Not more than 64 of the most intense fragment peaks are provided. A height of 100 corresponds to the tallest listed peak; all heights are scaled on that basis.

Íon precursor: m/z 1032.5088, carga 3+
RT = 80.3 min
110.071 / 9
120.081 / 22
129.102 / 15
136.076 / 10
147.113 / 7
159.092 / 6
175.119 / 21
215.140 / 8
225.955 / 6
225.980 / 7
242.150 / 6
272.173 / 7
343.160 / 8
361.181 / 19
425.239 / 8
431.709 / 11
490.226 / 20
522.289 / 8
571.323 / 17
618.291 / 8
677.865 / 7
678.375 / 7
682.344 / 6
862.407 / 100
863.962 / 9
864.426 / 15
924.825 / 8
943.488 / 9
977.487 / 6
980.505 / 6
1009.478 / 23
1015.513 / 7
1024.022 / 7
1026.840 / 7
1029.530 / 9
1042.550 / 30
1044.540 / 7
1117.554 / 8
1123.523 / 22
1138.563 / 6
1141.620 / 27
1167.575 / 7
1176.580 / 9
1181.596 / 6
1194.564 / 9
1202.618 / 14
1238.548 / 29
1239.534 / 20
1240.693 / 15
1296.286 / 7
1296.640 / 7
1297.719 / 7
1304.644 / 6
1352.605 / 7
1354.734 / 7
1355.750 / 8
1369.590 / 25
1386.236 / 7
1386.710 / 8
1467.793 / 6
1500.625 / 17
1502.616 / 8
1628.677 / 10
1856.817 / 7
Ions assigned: {"y1": 175.119, "y3": 361.181, "y5": 618.291, "y7": 862.407, "y7^2": 431.709, "y8": 1009.478, "y9": 1123.523, "y10": 1238.548, "y11": 1369.590, "y12": 1500.625, "y13": 1628.677, "b3": 343.160, "b4": 490.226, "b8": 943.488, "b9": 1042.550, "b10": 1141.620, "b10^2": 571.323, "b11": 1240.693, "b12": 1297.719, "b13": 1354.734, "b13^2": 677.865, "b14": 1467.793, "b16^2": 863.962, "b20^2": 1117.554, "prec-17^3": 1026.840, "int(LQ)": 242.150, "int(PDLV)": 425.239, "imm F": 120.081}
Sequence: LDNFKPDLVVVGGLQMMDNFPFQEGER
ID confidence: firm
Close rivals: none
PTMs: none | Explained intensity: 63% | Backbone bonds with an ion: 18 of 26

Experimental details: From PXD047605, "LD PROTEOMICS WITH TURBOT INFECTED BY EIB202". Source species: Scophthalmus maximus. Protein cleavage by trypsin. The spectra come from Q Exactive HF, and fragmentation was by HCD.